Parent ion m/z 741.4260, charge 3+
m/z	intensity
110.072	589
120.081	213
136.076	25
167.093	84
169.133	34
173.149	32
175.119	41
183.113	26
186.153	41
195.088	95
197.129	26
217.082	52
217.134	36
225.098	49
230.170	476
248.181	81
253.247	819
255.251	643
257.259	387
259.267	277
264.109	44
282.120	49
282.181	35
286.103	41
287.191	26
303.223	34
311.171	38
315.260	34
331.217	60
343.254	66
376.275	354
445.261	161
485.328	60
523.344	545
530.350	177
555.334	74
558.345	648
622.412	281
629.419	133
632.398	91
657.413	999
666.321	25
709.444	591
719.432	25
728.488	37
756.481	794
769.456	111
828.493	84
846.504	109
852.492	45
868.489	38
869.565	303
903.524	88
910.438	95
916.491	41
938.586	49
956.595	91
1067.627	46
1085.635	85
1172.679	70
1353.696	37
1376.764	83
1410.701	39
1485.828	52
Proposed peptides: {"(+229.16)-TGGLVVLSESFGHSVFK(+229.16)": 0.99}
Modified residues: a TMT 6/10/11-plex tag on the N-terminus and a TMT 6/10/11-plex tag on K17; Chemical formula: C97[13C]8H166N22[15N]2O28; Monoisotopic mass: 2221.2512 Da; Precursor mass error: +2.2 ppm; Explained intensity: 69%; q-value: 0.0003; Protein match: Protein transport protein SEC23 (KIW84_052933, A0A9D4WRD7); Position in protein: 365-381; Protein's organism: Pisum sativum; Residues whose order the peaks leave open: none
Matched peaks:
Imm-H 110.07
Imm-F 120.08
int. GH-CO 167.09
int. GH 195.09
int. SE 217.08
int. HS 225.10
cleaved tag 230.17
int. GHS-H2O 264.11
int. GHS 282.12
a1 303.22
b1 331.22
y1 376.28
b3 445.26
y2 523.34
a4 530.35
b4 558.35
y3 622.41
a5 629.42
b5 657.41
y4 709.44
a6 728.49
b6 756.48
y5-H2O 828.49
y5 846.50
b7 869.57
y6 903.52
b8-H2O 938.59
b8 956.60
b9-H2O 1067.63
b9 1085.64
b10 1172.68
y10 1353.70
b12 1376.76

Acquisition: Source organism: Lathyrus oleraceus subsp. oleraceus. Sample details: material: seed protein isolate. Enzyme: trypsin. Spectra from Q Exactive.